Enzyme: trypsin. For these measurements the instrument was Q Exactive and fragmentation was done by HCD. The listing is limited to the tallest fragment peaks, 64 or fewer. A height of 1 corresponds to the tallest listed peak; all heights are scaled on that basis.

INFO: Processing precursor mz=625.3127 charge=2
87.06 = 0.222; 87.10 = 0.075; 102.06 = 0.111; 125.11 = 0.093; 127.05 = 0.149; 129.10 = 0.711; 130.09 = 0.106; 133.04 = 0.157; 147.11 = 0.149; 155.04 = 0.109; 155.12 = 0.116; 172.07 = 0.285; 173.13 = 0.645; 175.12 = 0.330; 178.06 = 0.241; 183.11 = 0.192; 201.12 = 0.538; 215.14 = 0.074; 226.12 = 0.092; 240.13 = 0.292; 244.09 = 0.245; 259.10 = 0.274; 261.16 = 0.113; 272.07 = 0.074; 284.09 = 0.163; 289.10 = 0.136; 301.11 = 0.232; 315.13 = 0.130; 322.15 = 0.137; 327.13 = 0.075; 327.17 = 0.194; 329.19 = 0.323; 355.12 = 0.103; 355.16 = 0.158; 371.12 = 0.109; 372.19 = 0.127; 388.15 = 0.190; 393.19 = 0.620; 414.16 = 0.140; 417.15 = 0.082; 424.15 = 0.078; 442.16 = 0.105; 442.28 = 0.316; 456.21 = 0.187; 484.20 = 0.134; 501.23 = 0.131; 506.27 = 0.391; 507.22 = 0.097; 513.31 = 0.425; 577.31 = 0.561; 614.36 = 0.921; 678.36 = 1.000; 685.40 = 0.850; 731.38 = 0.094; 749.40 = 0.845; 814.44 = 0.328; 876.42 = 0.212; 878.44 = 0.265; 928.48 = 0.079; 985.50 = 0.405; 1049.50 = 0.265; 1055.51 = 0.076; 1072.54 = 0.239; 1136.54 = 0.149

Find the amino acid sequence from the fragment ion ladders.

Neutral precursor mass: 1248.611 Da, from m/z 625.3127 at charge 2+.

Stepping through the y ions from the C-terminus, beginning from water plus a proton (19.018):
y1 175.12: +156.10 = R
y2 322.15: +147.03 = M(+15.99)
y3 393.19: +71.04 = A
y4 506.27: +113.08 = L/I
y5 577.31: +71.04 = A
y6 678.36: +101.05 = T
y7 749.40: +71.04 = A
y8 878.44: +129.04 = E
y10 1049.50: +171.06 = possibly G + N (order not shown)
y11 1136.54: +87.04 = S
Intact peptide (MH+) less the final y ion: 113.08 = L/I

With a proton (1.007) as the starting point, the b ladder from the N-terminus reads:
b2 201.12: +200.11 = possibly L/I + S, or T + V (order not shown)
b4 372.19: +171.07 = possibly G + N (order not shown)
b5 501.23: +129.04 = E

Sequence with mass gaps: LS{171.07}EATALAM[+15.9949]R. I and L are not distinguished.

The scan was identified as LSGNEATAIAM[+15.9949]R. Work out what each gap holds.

- GN: calculated 171.064, observed 171.07
The whole peptide comes to 1248.613 Da, against 1248.611 measured.

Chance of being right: 99%
Annotation:
* 175.12 = y1 +R
* 322.15 = y2 +M[+15.9949]
* 393.19 = y3 +A
* 506.27 = y4 +I
* 577.31 = y5 +A
* 678.36 = y6 +T
* 749.40 = y7 +A
* 878.44 = y8 +E
* 1049.50 = y10 +GN
* 1136.54 = y11 +S
* 201.12 = b2 +LS
* 372.19 = b4 +GN
* 501.23 = b5 +E
* 329.19 = y3-CH4SO
* 442.28 = y4-CH4SO
* 513.31 = y5-CH4SO
* 614.36 = y6-CH4SO
* 685.40 = y7-CH4SO
* 731.38 = y7-H2O
* 814.44 = y8-CH4SO
* 928.48 = y9-CH4SO
* 985.50 = y10-CH4SO
* 1072.54 = y11-CH4SO
* 183.11 = b2-H2O
* 240.13 = b3-H2O
* 355.16 = b4-NH3
* 484.20 = b5-NH3
* 173.13 = a2
* 172.07 = int GN
* 244.09 = int NE
* 259.10 = int SGN
* 301.11 = int GNE
* 315.13 = int NEA
* 388.15 = int SGNE
* 87.06 = imm N
* 102.06 = imm E